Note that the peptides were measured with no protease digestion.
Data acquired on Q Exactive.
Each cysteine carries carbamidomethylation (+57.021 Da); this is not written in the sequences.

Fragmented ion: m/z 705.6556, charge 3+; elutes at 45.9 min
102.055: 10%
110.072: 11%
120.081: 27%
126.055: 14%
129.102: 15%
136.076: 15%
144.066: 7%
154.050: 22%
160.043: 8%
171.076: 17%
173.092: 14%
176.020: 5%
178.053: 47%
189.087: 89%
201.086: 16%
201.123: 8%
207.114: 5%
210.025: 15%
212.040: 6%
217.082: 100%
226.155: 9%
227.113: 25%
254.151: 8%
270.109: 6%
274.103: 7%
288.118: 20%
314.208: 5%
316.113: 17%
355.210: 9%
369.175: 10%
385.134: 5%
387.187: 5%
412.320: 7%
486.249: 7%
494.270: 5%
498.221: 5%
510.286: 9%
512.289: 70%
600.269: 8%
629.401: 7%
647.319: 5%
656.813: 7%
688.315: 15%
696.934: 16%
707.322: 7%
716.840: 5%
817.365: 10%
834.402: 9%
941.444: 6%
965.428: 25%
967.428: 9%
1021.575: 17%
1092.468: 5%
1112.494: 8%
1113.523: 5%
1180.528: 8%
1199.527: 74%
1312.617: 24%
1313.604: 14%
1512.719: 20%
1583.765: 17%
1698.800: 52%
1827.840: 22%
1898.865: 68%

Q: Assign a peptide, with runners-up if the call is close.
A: SEAEDASLLSFMQGYMKHA
Confidence: confident, 99%

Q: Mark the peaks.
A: y2 227.113 | y3 355.210 | y4 486.249 | y7 834.402 | y8 965.428 | y9 1112.494 | y10 1199.527 | y10++ 600.269 | y11 1312.617 | y11++ 656.813 | y13 1512.719 | y14 1583.765 | y15 1698.800 | y16 1827.840 | y17 1898.865 | b2 217.082 | b3 288.118 | y7-NH3 817.365 | b3-H2O 270.109 | a2 189.087 | EA-CO internal 173.092 | EA internal 201.086 | SL internal 201.123 | DAS internal 274.103 | SLL internal 314.208 | AED internal 316.113 | DASL internal 387.187 | immonium E 102.055 | immonium H 110.072 | immonium F 120.081 | immonium Y 136.076

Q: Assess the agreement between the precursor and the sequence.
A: Using the theoretical m/z of 705.6556, one obtains an error of 0.0 ppm.

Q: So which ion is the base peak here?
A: m/z 217.082 corresponds to b2, i.e. the first 2 residues (SE), charge 1+.

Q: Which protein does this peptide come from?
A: Apolipoprotein C-III (APOC3, P02656), residues 21 to 39.